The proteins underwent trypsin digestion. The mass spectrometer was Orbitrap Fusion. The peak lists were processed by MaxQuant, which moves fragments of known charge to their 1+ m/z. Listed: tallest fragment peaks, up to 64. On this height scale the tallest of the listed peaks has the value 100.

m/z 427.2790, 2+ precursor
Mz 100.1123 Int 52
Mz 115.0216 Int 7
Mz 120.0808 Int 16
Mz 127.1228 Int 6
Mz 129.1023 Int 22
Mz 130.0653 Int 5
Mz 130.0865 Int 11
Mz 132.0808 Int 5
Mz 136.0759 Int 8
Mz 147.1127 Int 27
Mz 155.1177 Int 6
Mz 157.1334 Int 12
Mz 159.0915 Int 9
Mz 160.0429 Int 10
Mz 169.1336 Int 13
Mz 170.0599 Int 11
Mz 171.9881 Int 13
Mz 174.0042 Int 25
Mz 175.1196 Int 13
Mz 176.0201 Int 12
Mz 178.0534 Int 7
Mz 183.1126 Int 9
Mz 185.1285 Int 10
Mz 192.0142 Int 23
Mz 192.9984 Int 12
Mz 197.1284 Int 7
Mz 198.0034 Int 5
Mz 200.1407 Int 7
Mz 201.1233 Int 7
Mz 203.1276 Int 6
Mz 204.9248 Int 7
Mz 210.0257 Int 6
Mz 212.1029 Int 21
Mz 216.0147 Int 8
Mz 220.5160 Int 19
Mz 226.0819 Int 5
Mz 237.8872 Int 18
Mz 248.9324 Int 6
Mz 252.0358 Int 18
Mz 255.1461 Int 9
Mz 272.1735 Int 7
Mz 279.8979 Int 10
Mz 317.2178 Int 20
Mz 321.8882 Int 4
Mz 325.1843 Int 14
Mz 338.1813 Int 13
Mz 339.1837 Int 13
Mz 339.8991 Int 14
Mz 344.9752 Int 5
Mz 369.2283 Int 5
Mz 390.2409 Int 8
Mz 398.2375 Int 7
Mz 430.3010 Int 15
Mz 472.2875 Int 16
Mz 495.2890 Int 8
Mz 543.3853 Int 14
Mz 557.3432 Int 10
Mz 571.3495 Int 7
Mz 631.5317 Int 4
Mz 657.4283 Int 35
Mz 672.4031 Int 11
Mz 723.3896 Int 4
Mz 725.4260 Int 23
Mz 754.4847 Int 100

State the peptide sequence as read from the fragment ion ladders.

The precursor at m/z 427.2790, charge 2+, has a neutral mass of 852.543 Da.

The y-ion series, read from the C-terminus, with a start of 19.018 (water plus a proton):
y1 147.1127: +128.0949 = K
y3 317.2178: +170.1051 = possibly A + V, or G + L/I (order not shown)
y4 430.3010: +113.0832 = L/I
y5 543.3853: +113.0843 = L/I
y6 657.4283: +114.0430 = N
y7 754.4847: +97.0564 = P
Spacing between the final y ion and MH+: 99.07 = V

Result: VPNLL[170.1051 Da]K, incomplete where a mass is shown. L = Leu or Ile.

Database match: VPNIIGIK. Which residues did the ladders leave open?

170.1051: GI, 170.106 by calculation
Peptide mass: 852.543 Da (calculated).

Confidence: 0.99
Assignments: y1-H2O at 129.10, y1-NH3 at 130.09, y1 at 147.11, a2 at 169.13, b2 at 197.13, y3 at 317.22, int. PNI at 325.18, y7-NH3^2 at 369.23, int. NIIG at 398.24, y4 at 430.30, int. PNIIG at 495.29, y5 at 543.39, y6 at 657.43, y7 at 754.48